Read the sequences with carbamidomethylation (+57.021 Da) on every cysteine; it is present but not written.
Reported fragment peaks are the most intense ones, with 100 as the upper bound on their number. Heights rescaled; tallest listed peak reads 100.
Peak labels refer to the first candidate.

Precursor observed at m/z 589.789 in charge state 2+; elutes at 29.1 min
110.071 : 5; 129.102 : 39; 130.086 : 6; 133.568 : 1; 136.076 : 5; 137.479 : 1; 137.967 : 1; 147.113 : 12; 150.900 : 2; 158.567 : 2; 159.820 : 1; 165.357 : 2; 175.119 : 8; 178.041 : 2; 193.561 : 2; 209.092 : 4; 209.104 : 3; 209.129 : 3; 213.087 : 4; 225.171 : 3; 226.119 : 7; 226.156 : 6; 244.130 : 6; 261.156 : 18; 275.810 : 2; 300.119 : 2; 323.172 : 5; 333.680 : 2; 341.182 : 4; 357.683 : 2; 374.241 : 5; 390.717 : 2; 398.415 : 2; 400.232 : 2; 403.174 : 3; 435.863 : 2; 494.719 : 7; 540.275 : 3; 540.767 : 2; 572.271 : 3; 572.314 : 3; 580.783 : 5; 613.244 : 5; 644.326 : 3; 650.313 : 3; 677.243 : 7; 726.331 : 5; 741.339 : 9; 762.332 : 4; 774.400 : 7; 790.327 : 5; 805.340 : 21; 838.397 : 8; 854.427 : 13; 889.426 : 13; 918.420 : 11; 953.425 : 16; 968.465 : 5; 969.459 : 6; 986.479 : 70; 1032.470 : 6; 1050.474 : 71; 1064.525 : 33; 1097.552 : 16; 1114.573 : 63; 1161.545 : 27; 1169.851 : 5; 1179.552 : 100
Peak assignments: 147.113 is y1 +K, 261.156 is y2 +N, 374.241 is y3 +I, 650.313 is y5 +M[Oxidation]E, 838.397 is y7 +ST, 953.425 is y8 +D, 1050.474 is y9 +P, 226.156 is b2 +KP, 341.182 is b3 +D, 805.340 is b7, 403.174 is b7^2, 918.420 is b8 +I, 1032.470 is b9 +N, 129.102 is y1-H2O, 130.086 is y1-NH3, 244.130 is y2-NH3, 774.400 is y7-CH4SO, 889.426 is y8-CH4SO, 986.479 is y9-CH4SO, 209.129 is b2-NH3, 323.172 is b3-H2O, 741.339 is b7-CH4SO, 854.427 is b8-CH4SO, 968.465 is b9-CH4SO, 580.783 is precursor-H2O^2, 300.119 is internal PDS, 677.243 is internal PDSTM[Oxidation]E
Hits: {"KPDSTM[Oxidation]EINK": "99%"}
PTMs: oxidation on M6; Calculated mass: 1177.5649 Da; Explained intensity: 51%; Measured neutral mass: 1177.563 Da

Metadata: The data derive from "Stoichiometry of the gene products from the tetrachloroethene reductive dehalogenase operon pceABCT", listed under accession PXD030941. Proteolytic enzyme: trypsin. The mass spectrometer used for acquisition was Orbitrap Exploris 480.